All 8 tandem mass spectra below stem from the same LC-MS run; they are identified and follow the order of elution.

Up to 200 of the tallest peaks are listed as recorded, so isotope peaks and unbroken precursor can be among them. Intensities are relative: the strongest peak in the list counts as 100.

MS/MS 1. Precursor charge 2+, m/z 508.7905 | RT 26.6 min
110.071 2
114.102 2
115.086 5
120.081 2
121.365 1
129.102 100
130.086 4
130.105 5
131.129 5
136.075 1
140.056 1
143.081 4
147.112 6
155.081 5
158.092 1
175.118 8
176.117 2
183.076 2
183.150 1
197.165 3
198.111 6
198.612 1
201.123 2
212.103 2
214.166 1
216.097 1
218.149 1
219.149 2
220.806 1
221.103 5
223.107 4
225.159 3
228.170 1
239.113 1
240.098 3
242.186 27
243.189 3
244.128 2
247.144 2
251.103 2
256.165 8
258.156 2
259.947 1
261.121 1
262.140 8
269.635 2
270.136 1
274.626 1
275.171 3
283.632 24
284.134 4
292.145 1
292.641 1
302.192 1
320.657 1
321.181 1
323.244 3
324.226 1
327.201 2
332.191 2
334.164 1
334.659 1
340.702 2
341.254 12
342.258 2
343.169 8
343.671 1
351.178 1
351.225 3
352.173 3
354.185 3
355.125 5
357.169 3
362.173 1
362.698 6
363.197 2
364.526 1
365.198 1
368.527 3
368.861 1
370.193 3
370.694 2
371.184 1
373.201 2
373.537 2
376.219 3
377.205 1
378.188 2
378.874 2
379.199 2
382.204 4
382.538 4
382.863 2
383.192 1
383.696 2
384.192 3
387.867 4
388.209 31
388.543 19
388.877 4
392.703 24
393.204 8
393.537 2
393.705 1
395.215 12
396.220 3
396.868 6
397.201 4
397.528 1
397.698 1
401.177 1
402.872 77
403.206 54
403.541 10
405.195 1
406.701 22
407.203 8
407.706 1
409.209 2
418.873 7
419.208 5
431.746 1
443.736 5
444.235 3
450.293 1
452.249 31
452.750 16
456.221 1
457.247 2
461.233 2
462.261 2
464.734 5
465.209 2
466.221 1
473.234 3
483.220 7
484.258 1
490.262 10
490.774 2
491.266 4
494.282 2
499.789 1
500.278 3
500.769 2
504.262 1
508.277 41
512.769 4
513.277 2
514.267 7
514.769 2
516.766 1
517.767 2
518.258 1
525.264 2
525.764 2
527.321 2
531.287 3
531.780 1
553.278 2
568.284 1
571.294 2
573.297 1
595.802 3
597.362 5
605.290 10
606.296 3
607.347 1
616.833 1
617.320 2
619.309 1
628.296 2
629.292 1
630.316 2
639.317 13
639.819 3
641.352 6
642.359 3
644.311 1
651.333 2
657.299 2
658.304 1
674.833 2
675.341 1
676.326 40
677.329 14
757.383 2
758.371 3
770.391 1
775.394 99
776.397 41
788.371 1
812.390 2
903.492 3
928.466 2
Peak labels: 147.112 y1 | 218.149 y2 | 275.171 y3 | 376.219 y4 | 490.262 y5 | 605.290 y6 | 676.326 y7 | 775.394 y8 | 903.492 y9 | 452.249 y9^2 | 242.186 b2 | 341.254 b3 | 527.321 b5 | 321.181 b6^2 | 129.102 y1-H2O | 130.086 y1-NH3 | 201.123 y2-NH3 | 473.234 y5-NH3 | 757.383 y8-H2O | 758.371 y8-NH3 | 379.199 y8-H2O^2 | 443.736 y9-NH3^2 | 225.159 b2-NH3 | 323.244 b3-H2O | 324.226 b3-NH3 | 499.789 p-H2O^2 | 500.278 p-NH3^2 | 130.105 y1-H2O M+1 | 243.189 b2 M+1 | 342.258 b3 M+1 | 444.235 y9-NH3^2 M+1 | 452.750 y9^2 M+1 | 491.266 y5 M+1 | 606.296 y6 M+1 | 677.329 y7 M+1 | 776.397 y8 M+1
Top candidate: LKVADNTGAK - high
Monoisotopic mass: 1015.5662 Da

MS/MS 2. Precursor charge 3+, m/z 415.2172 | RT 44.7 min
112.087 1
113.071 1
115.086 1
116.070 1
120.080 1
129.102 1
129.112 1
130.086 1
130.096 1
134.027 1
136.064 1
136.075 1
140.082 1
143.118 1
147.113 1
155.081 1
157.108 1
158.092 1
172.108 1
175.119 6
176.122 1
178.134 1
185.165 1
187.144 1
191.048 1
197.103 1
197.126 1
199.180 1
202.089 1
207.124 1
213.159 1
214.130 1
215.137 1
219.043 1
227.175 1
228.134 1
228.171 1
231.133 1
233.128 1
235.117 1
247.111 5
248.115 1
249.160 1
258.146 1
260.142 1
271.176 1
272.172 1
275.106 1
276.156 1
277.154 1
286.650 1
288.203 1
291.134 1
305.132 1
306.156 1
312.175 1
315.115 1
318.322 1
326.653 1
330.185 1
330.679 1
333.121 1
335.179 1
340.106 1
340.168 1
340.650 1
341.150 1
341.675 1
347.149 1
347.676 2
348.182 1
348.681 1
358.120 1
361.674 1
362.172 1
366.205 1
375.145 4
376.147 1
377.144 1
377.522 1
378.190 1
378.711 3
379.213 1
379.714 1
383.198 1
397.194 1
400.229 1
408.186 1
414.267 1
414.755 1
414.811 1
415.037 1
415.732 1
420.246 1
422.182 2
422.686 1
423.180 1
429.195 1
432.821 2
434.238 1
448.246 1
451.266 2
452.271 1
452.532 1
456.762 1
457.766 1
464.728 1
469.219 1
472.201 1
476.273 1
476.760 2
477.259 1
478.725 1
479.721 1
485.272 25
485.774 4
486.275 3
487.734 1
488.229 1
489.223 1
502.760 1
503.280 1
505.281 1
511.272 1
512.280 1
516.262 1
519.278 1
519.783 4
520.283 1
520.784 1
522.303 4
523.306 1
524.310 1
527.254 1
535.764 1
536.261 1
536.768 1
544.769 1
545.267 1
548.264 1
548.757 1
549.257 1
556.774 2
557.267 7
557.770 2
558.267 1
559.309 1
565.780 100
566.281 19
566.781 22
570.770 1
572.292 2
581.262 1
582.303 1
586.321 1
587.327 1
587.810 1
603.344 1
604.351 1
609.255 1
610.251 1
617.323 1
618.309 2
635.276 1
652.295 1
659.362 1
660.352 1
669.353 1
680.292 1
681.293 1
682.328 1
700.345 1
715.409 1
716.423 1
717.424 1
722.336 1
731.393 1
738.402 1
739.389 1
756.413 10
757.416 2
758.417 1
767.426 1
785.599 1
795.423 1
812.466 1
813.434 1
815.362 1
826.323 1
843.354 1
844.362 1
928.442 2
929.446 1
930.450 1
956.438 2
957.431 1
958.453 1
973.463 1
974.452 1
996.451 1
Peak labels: 175.119 y1 | 288.203 y2 | 451.266 y3 | 522.303 y4 | 659.362 y5 | 330.185 y5^2 | 756.413 y6 | 378.711 y6^2 | 456.762 y7^2 | 485.272 y8^2 | 565.780 y9^2 | 377.522 y9^3 | 275.106 b2 | 488.229 b4 | 722.336 b6 | 361.674 b6^2 | 397.194 b7^2 | 956.438 b8 | 478.725 b8^2 | 157.108 y1-H2O | 158.092 y1-NH3 | 271.176 y2-NH3 | 434.238 y3-NH3 | 505.281 y4-NH3 | 739.389 y6-NH3 | 448.246 y7-NH3^2 | 476.760 y8-NH3^2 | 557.267 y9-NH3^2 | 247.111 a2 | 928.442 a8 | 191.048 internal-C[+58.0055]G-CO | 207.124 internal-PH-CO | 214.130 internal-GR | 219.043 internal-C[+58.0055]G | 235.117 internal-PH | 249.160 internal-YL-CO | 277.154 internal-YL | 306.156 internal-PHA | 375.145 internal-C[+58.0055]GR | 469.219 internal-PHAY | 472.201 internal-C[+58.0055]GRP | 582.303 internal-PHAYL | 112.087 imm. R-NH3 | 129.112 imm. R | 136.075 imm. Y | 176.122 y1 M+1 | 248.115 a2 M+1 | 362.172 b6^2 M+1 | 376.147 internal-C[+58.0055]GR M+1 | 379.213 y6^2 M+1 | 379.714 y6^2 M+2 | 452.271 y3 M+1 | 477.259 y8-NH3^2 M+1 | 485.774 y8^2 M+1 | 486.275 y8^2 M+2 | 523.306 y4 M+1 | 524.310 y4 M+2 | 557.770 y9-NH3^2 M+1 | 558.267 y9-NH3^2 M+2 | 566.281 y9^2 M+1 | 566.781 y9^2 M+2 | 757.416 y6 M+1 | 758.417 y6 M+2 | 929.446 a8 M+1 | 930.450 a8 M+2
Top candidate: IC[+58.0055]GRPHAYLR - fairly high

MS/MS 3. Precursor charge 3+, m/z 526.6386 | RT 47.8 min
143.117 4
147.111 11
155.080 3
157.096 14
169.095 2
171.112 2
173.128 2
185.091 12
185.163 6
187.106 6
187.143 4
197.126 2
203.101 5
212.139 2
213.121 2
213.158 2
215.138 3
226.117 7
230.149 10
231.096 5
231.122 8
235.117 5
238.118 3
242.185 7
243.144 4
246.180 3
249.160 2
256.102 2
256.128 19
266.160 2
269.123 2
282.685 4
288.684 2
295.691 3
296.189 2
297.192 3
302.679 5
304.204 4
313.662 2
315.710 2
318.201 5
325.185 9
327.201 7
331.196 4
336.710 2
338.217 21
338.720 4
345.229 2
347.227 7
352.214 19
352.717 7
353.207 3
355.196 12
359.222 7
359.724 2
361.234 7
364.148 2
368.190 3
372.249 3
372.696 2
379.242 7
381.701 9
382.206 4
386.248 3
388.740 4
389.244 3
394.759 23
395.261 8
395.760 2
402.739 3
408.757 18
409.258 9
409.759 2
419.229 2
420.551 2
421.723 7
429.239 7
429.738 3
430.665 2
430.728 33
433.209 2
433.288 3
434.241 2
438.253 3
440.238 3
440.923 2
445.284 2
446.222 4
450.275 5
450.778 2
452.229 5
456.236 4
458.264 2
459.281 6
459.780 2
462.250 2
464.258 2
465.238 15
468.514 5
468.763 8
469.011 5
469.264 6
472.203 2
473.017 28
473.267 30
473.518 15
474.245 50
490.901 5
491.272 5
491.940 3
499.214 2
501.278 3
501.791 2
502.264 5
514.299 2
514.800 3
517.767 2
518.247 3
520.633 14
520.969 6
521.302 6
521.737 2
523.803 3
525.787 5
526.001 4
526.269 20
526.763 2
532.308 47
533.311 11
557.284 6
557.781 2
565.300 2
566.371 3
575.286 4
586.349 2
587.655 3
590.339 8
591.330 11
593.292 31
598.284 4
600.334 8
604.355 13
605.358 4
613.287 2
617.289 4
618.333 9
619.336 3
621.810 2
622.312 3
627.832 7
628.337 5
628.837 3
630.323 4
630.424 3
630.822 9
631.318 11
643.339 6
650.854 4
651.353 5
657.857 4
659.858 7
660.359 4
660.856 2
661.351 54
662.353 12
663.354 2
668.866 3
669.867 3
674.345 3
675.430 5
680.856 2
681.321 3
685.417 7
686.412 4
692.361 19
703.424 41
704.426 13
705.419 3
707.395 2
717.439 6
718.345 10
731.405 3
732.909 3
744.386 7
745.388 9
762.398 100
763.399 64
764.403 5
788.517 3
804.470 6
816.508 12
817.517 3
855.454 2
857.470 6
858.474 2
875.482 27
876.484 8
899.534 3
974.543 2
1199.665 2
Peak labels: 147.111 y1 | 246.180 y2 | 347.227 y3 | 532.308 y5 | 661.351 y6 | 762.398 y7 | 381.701 y7^2 | 875.482 y8 | 974.543 y9 | 1199.665 y12 | 600.334 y12^2 | 668.866 y13^2 | 732.909 y14^2 | 242.185 b2 | 379.242 b3 | 604.355 b6 | 302.679 b6^2 | 703.424 b7 | 352.214 b7^2 | 816.508 b8 | 408.757 b8^2 | 459.281 b9^2 | 523.803 b10^2 | 458.264 y4-NH3 | 514.299 y5-H2O | 643.339 y6-H2O | 744.386 y7-H2O | 372.696 y7-H2O^2 | 857.470 y8-H2O | 429.239 y8-H2O^2 | 591.330 y12-H2O^2 | 659.858 y13-H2O^2 | 361.234 b3-H2O | 586.349 b6-H2O | 685.417 b7-H2O | 899.534 b9-H2O | 450.275 b9-H2O^2 | 514.800 b10-H2O^2 | 657.857 b13-H2O^2 | 707.395 b14-H2O^2 | 675.430 a7 | 788.517 a8 | 520.633 p-H2O^3 | 143.117 internal-AV-CO | 155.080 internal-PG | 171.112 internal-AV | 185.163 internal-VL-CO | 187.143 internal-LT-CO | 197.126 internal-LT-H2O | 203.101 internal-TE-CO | 213.158 internal-VL | 215.138 internal-LT | 226.117 internal-PGA | 231.096 internal-TE | 235.117 internal-HP | 266.160 internal-KH | 325.185 internal-PGAV | 352.717 b7^2 M+1 | 382.206 y7^2 M+1 | 409.258 b8^2 M+1 | 409.759 b8^2 M+2 | 429.738 y8-H2O^2 M+1 | 450.778 b9-H2O^2 M+1 | 459.780 b9^2 M+1 | 520.969 p-H2O^3 M+1 | 521.302 p-H2O^3 M+2 | 533.311 y5 M+1 | 605.358 b6 M+1 | 660.359 y13-H2O^2 M+1 | 660.856 y13-H2O^2 M+2 | 662.353 y6 M+1 | 663.354 y6 M+2 | 704.426 b7 M+1 | 763.399 y7 M+1 | 764.403 y7 M+2 | 817.517 b8 M+1 | 858.474 y8-H2O M+1 | 876.484 y8 M+1
Top candidate: IKHPGAVLTEGQTVK - high
Monoisotopic mass: 1576.8937 Da

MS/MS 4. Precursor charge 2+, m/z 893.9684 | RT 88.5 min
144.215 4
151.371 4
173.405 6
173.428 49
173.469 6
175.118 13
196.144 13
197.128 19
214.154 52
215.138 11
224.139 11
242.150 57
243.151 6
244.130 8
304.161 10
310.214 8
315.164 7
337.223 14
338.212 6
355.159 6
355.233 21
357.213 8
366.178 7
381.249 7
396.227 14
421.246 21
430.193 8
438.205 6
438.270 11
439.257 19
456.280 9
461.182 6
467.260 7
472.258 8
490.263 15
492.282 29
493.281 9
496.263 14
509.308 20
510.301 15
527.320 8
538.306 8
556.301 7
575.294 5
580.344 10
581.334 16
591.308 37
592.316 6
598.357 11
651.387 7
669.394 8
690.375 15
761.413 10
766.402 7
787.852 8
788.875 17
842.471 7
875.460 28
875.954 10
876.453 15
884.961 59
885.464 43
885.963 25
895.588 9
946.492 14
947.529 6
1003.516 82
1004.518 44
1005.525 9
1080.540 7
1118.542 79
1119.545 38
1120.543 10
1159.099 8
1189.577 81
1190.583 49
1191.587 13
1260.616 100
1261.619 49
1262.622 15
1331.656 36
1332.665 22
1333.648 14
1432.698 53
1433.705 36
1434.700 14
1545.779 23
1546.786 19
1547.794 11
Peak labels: 175.118 y1 | 304.161 y2 | 490.263 y4 | 591.308 y5 | 690.375 y6 | 761.413 y7 | 875.460 y8 | 946.492 y9 | 1003.516 y10 | 1118.542 y11 | 1189.577 y12 | 1260.616 y13 | 1331.656 y14 | 1432.698 y15 | 1545.779 y16 | 242.150 b2 | 355.233 b3 | 456.280 b4 | 527.320 b5 | 598.357 b6 | 669.394 b7 | 224.139 b2-H2O | 337.223 b3-H2O | 438.270 b4-H2O | 439.257 b4-NH3 | 509.308 b5-H2O | 580.344 b6-H2O | 581.334 b6-NH3 | 651.387 b7-H2O | 766.402 b8-H2O | 1080.540 b12-NH3 | 214.154 a2 | 884.961 p-H2O^2 | 197.128 internal-IT-H2O | 215.138 internal-IT | 244.130 internal-TAA | 315.164 internal-TAAA | 357.213 internal-ITAA | 243.151 b2 M+1 | 592.316 y5 M+1 | 885.464 p-H2O^2 M+1 | 885.963 p-H2O^2 M+2 | 1004.518 y10 M+1 | 1005.525 y10 M+2 | 1119.545 y11 M+1 | 1120.543 y11 M+2 | 1190.583 y12 M+1 | 1191.587 y12 M+2 | 1261.619 y13 M+1 | 1262.622 y13 M+2 | 1332.665 y14 M+1 | 1433.705 y15 M+1 | 1434.700 y15 M+2 | 1546.786 y16 M+1 | 1547.794 y16 M+2
Top candidate: QIITAAADGANAVTSVER - high
Monoisotopic mass: 1785.9221 Da

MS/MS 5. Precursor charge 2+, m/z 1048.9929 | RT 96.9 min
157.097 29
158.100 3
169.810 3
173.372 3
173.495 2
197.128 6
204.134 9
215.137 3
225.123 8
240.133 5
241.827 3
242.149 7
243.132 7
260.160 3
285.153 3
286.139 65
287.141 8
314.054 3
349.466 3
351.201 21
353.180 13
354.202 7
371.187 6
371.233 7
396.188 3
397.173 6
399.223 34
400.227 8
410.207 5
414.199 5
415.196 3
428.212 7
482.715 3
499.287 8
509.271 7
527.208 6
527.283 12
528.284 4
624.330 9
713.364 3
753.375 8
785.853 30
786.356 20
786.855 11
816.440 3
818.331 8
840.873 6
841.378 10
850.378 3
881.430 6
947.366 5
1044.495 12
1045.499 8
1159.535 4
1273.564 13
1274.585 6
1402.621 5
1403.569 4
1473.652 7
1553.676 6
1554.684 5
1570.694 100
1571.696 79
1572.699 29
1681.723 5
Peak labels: 204.134 y2 | 351.201 y3 | 753.375 y7 | 881.430 y8 | 1044.495 y9 | 1273.564 y11 | 1402.621 y12 | 1570.694 y14 | 785.853 y14^2 | 157.097 b2 | 286.139 b3 | 399.223 b4 | 527.283 b5 | 624.330 b6 | 1473.652 b13 | 1553.676 y14-NH3 | 1681.723 y15-NH3 | 840.873 y15-H2O^2 | 509.271 b5-H2O | 499.287 a5 | 215.137 internal-EL-CO | 225.123 internal-EL-H2O | 242.149 internal-LQ | 243.132 internal-EL | 527.208 internal-PAEND | 158.100 b2 M+1 | 287.141 b3 M+1 | 400.227 b4 M+1 | 528.284 b5 M+1 | 786.356 y14^2 M+1 | 786.855 y14^2 M+2 | 841.378 y15-H2O^2 M+1 | 1045.499 y9 M+1 | 1554.684 y14-NH3 M+1 | 1571.696 y14 M+1 | 1572.699 y14 M+2
Top candidate: GVELQPAENDYQESSVFGK - high
Monoisotopic mass: 2095.9698 Da

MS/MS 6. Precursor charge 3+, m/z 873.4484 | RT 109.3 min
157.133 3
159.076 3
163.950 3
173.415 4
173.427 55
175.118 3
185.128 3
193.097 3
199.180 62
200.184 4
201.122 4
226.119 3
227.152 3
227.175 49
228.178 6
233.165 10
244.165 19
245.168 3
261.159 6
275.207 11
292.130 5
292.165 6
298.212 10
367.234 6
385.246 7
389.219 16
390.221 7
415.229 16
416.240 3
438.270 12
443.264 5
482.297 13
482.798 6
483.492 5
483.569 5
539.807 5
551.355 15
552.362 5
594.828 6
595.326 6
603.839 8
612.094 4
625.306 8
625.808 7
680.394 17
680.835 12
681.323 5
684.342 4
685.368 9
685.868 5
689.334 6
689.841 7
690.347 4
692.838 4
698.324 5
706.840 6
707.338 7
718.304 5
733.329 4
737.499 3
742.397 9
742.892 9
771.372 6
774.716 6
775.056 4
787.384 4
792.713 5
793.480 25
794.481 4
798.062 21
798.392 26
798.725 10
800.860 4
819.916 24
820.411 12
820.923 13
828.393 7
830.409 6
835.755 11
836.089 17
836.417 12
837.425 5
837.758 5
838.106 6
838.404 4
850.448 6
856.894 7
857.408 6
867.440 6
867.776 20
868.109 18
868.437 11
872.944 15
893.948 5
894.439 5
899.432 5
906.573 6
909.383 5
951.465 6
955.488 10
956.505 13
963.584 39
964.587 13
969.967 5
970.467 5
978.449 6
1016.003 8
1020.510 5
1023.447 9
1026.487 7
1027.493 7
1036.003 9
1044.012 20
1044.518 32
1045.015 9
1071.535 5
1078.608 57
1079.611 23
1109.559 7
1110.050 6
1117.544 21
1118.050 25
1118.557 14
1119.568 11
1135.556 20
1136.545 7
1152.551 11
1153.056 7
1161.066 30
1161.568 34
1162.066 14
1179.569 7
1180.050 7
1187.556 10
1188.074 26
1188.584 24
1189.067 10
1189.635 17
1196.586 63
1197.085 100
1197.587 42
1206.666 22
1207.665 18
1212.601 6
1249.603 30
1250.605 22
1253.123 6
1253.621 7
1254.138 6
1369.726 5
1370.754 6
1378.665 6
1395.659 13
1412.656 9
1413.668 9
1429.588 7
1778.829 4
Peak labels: 275.207 y2 | 438.270 y3 | 551.355 y4 | 680.394 y5 | 793.480 y6 | 906.573 y7 | 963.584 y8 | 482.297 y8^2 | 1078.608 y9 | 539.807 y9^2 | 1206.666 y10 | 603.839 y10^2 | 1369.726 y11 | 685.368 y11^2 | 742.397 y12^2 | 893.948 y15^2 | 951.465 y16^2 | 1044.012 y18^2 | 1117.544 y19^2 | 1161.066 y20^2 | 1196.586 y21^2 | 798.062 y21^3 | 1253.123 y22^2 | 835.755 y22^3 | 227.175 b2 | 298.212 b3 | 385.246 b4 | 1135.556 b11 | 1249.603 b12 | 625.306 b12^2 | 1412.656 b13 | 706.840 b13^2 | 828.393 b15^2 | 856.894 b16^2 | 969.967 b18^2 | 1189.635 y10-NH3 | 594.828 y10-H2O^2 | 1152.551 y20-NH3^2 | 1187.556 y21-H2O^2 | 1188.074 y21-NH3^2 | 367.234 b4-H2O | 1395.659 b13-NH3 | 698.324 b13-NH3^2 | 199.180 a2 | 867.440 p-H2O^3 | 867.776 p-NH3^3 | 157.133 internal-LA-CO | 159.076 internal-AS | 185.128 internal-LA | 292.130 internal-YQ | 292.165 internal-YK | 200.184 a2 M+1 | 228.178 b2 M+1 | 482.798 y8^2 M+1 | 552.362 y4 M+1 | 595.326 y10-H2O^2 M+1 | 625.808 b12^2 M+1 | 685.868 y11^2 M+1 | 707.338 b13^2 M+1 | 794.481 y6 M+1 | 798.392 y21^3 M+1 | 798.725 y21^3 M+2 | 836.089 y22^3 M+1 | 836.417 y22^3 M+2 | 868.109 p-NH3^3 M+1 | 868.437 p-NH3^3 M+2 | 964.587 y8 M+1 | 970.467 b18^2 M+1 | 1044.518 y18^2 M+1 | 1045.015 y18^2 M+2 | 1079.611 y9 M+1 | 1118.050 y19^2 M+1 | 1118.557 y19^2 M+2 | 1153.056 y20-NH3^2 M+1 | 1161.568 y20^2 M+1 | 1162.066 y20^2 M+2 | 1188.584 y21-NH3^2 M+1 | 1197.085 y21^2 M+1 | 1197.587 y21^2 M+2 | 1207.665 y10 M+1 | 1250.605 b12 M+1 | 1253.621 y22^2 M+1 | 1413.668 b13 M+1
Top candidate: LLASFGKDTSDNYQDGLLELYKK - high
Monoisotopic mass: 2617.3275 Da

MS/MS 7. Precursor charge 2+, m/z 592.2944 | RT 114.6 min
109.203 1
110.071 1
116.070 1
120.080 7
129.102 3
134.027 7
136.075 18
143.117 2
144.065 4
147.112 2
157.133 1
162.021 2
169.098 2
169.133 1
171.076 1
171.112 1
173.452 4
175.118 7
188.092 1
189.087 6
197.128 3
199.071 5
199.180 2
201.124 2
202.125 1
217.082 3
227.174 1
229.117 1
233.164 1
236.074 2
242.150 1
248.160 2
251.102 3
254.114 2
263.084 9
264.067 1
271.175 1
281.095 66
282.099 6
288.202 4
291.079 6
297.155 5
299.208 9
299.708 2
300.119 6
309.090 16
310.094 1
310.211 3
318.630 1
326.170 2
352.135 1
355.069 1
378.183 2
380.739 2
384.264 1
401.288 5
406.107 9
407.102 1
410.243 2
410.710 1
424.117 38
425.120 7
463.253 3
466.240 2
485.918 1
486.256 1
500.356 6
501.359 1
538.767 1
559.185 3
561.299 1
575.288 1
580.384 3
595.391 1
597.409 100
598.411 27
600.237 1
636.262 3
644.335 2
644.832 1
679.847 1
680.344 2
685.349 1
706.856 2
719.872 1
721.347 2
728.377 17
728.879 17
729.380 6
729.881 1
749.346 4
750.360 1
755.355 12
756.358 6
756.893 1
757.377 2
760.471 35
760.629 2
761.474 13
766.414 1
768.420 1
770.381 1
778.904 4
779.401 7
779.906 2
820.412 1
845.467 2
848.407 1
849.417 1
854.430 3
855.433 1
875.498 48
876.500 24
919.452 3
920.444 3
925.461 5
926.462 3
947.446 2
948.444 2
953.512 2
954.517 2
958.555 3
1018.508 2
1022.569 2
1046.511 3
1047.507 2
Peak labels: 175.118 y1 | 288.202 y2 | 401.288 y3 | 500.356 y4 | 597.409 y5 | 299.208 y5^2 | 760.471 y6 | 380.739 y6^2 | 875.498 y7 | 1022.569 y8 | 309.090 b2 | 424.117 b3 | 271.175 y2-NH3 | 384.264 y3-NH3 | 580.384 y5-NH3 | 291.079 b2-H2O | 406.107 b3-H2O | 134.027 a1 | 281.095 a2 | 169.133 internal-PV-CO | 197.128 internal-PV | 199.180 internal-II-CO | 227.174 internal-II | 310.211 internal-PVI | 120.080 imm. F | 136.075 imm. Y | 282.099 a2 M+1 | 299.708 y5^2 M+1 | 310.094 b2 M+1 | 425.120 b3 M+1 | 501.359 y4 M+1 | 598.411 y5 M+1 | 761.474 y6 M+1 | 876.500 y7 M+1
Top candidate: C[+58.0055]FDYPVIIR - fairly high

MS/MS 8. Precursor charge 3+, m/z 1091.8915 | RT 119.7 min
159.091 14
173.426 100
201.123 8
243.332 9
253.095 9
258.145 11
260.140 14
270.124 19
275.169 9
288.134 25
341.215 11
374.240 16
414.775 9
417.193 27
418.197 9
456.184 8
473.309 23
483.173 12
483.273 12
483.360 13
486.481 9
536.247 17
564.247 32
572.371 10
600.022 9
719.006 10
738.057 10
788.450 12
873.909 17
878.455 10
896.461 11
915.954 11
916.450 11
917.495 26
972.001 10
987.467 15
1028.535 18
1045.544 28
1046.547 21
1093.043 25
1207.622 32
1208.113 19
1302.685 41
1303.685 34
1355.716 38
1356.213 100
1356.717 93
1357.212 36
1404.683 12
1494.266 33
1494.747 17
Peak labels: 275.169 y2 | 374.240 y3 | 473.309 y4 | 572.371 y5 | 788.450 y7 | 917.495 y8 | 1045.544 y9 | 1302.685 y12 | 1355.716 y27^2 | 288.134 b2 | 564.247 b4 | 258.145 y2-NH3 | 1028.535 y9-NH3 | 270.124 b2-H2O | 417.193 b3-H2O | 260.140 a2 | 536.247 a4 | 201.123 internal-TV | 159.091 imm. W | 418.197 b3-H2O M+1 | 1046.547 y9 M+1 | 1303.685 y12 M+1 | 1356.213 y27^2 M+1 | 1356.717 y27^2 M+2 | 1357.212 y27^2 M+3
Top candidate: WTFEPTVAQGDKVGGGDIIGTVQETDVVVQK - fairly high
Monoisotopic mass: 3272.6565 Da

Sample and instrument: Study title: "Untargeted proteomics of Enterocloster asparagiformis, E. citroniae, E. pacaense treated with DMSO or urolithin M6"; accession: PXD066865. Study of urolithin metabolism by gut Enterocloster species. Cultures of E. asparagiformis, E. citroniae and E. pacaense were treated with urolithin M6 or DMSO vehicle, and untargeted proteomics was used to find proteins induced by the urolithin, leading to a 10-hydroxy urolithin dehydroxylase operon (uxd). Conditions of this sample: material: cell lysate; treatment: vehicle (DMSO); time: 4 h. Enzyme used for proteolysis: trypsin. Run on Orbitrap Fusion.